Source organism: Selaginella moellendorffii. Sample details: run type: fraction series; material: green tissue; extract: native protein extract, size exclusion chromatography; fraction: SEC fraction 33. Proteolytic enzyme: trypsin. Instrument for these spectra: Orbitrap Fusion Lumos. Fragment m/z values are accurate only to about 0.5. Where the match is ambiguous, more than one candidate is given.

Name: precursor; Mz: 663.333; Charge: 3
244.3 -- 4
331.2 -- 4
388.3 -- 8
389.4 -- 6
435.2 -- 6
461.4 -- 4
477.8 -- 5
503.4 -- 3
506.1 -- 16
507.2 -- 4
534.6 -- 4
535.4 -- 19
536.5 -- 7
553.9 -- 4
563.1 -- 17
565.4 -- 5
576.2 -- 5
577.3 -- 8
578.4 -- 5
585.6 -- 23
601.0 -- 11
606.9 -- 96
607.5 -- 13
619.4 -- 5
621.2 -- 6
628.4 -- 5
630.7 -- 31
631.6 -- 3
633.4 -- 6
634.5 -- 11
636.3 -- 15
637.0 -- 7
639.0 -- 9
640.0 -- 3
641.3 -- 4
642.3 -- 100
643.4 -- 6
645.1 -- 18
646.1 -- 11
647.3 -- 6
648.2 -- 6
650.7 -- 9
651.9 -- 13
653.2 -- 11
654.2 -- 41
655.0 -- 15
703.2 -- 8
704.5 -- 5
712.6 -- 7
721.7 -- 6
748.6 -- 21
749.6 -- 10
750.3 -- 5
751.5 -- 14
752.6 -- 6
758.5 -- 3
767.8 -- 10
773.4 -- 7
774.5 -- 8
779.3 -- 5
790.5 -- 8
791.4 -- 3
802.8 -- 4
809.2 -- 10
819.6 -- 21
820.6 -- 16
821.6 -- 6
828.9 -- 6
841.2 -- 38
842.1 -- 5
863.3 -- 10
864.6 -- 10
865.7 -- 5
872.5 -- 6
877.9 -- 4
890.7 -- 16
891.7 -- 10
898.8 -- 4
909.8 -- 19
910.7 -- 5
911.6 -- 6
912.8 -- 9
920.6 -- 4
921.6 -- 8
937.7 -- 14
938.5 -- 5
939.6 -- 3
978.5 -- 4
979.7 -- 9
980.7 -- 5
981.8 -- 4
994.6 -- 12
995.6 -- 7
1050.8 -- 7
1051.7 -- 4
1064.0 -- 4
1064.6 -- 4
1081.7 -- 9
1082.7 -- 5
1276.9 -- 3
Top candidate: VAHM(ox)EKPEADLTW(diox)VSVK
Probability: 85%
Also possible: none
Modifications: oxidation on M4 and dioxidation on W13; Chemical formula: C87H138N22O29S; Monoisotopic mass: 1986.9721 Da; Intensity explained: 30%; Cleavages seen: 10 of 16; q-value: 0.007; Order not shown by the fragments: E8-A9, T12-K17
Peak labels:
- y15 3+, 606.9
- y14 2+, 841.2
- y16 3+, 630.7
- b14-H2O 2+, 819.6
- y15 2+, 909.8
- b10 2+, 563.1
- y6, 751.5
- y7, 864.6
- y13 2+, 767.8
- b7, 809.2
- y11 2+, 639.0
- y8, 979.7
- y12 2+, 703.2
- y5-NH3, 633.4
- y6 isotope, 752.6
- y7 isotope, 865.7
- b11 2+, 619.4
- y8 isotope, 980.7